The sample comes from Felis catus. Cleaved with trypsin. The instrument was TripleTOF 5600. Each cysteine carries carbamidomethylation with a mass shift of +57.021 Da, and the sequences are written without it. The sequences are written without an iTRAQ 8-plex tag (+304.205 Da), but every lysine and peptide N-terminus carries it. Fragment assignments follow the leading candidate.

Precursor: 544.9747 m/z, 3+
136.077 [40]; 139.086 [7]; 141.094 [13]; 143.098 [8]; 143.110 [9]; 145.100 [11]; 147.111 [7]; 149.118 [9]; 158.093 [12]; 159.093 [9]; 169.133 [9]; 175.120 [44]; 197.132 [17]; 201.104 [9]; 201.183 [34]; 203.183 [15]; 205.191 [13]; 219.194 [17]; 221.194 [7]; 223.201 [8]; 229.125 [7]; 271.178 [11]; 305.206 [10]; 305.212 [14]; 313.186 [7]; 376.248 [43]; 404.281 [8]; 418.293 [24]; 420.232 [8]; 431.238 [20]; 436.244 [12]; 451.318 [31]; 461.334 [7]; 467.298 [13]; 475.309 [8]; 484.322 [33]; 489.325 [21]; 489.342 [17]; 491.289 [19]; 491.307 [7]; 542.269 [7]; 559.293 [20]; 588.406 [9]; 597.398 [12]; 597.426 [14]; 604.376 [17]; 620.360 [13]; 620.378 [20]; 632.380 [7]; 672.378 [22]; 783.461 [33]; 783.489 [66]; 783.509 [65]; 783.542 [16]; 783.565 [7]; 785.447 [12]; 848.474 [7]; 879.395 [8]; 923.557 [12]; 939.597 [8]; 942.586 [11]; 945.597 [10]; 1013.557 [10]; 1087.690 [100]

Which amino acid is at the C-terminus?
Arginine, i.e. R.

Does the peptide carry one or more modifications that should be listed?
The answer is no.

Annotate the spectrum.
175.12 is y1, 431.24 is y4, 559.29 is y5, 672.38 is y6, 1013.56 is y9, 376.25 is b1, 489.34 is b2, 620.38 is b3, 848.47 is b5, 158.09 is y1-17, 542.27 is y5-17, 461.33 is a2, 305.21 is whole tag

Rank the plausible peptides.
1) ALMPMLLQGQAR, confident, 99%